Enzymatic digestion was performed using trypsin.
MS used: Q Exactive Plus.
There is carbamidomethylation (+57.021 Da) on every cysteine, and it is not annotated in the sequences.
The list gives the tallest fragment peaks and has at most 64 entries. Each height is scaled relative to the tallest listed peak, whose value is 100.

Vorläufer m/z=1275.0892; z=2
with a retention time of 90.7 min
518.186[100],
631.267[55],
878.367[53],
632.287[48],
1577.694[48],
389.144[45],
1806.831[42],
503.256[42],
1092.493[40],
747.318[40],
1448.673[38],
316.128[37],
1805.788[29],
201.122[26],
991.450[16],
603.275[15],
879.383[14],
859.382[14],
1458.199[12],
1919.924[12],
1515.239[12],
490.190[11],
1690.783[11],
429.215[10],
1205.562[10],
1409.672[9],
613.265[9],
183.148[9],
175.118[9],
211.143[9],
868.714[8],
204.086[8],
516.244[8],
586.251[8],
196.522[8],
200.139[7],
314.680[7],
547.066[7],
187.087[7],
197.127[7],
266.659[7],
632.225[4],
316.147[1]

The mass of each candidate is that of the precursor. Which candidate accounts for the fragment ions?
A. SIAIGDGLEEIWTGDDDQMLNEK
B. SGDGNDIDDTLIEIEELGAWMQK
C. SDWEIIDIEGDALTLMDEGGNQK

C fits best.

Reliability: confident
Labelled peaks:
316.13: internal-WE
389.14: b3
429.22: y4-17
490.19: a4
503.26: y5
518.19: b4
603.28: a5
613.27: b5-18
631.27: b5
632.29: y6
747.32: y7
859.38: b7
878.37: y8
991.45: y9
1092.49: y10
1205.56: y11
1448.67: y14
1577.69: y15
1690.78: y16
1805.79: y17